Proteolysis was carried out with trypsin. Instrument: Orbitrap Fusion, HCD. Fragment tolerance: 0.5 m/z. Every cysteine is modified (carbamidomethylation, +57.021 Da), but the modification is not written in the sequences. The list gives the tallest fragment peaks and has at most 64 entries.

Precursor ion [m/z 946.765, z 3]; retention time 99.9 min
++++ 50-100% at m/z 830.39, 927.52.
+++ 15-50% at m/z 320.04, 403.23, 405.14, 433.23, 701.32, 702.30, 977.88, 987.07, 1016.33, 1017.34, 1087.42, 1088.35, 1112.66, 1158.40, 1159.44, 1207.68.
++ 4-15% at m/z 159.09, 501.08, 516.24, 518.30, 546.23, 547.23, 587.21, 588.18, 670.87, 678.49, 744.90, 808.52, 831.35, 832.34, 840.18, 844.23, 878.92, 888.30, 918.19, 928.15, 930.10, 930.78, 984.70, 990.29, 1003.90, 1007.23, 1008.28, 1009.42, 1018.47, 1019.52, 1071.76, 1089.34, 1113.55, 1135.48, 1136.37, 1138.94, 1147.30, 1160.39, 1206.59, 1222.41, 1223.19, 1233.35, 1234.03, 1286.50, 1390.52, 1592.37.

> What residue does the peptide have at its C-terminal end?
R = arginine.

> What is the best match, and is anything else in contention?
IDGFLPNMEEENYQAAWENALNNR (confidence 0.99)

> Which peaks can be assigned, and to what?
imm W (159.09) | y3 (403.23) | a4 (405.14) | b4 (433.23) | y4 (516.24) | b5 (546.23) | y5 (587.21) | y6 (701.32) | y6 M+1 (702.30) | y7 (830.39) | y7 M+1 (831.35) | b8 (888.30) | y8 (1016.33) | y9 (1087.42) | y9 M+1 (1088.35) | y19++ (1147.30) | y10 (1158.40) | y10 M+1 (1159.44) | y11 (1286.50)

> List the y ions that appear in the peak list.
y3, y4, y5, y6, y7, y8, y9, y10, y11 and y19.

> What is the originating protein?
phosphoenolpyruvate carboxykinase (ATP) (HMPREF0389_01410, D6GTH2), residues 493 to 516.

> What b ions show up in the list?
b4, b5 and b8.

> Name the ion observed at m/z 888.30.
m/z 888.30 represents b8, namely the first 8 residues (IDGFLPNM), charge 1+.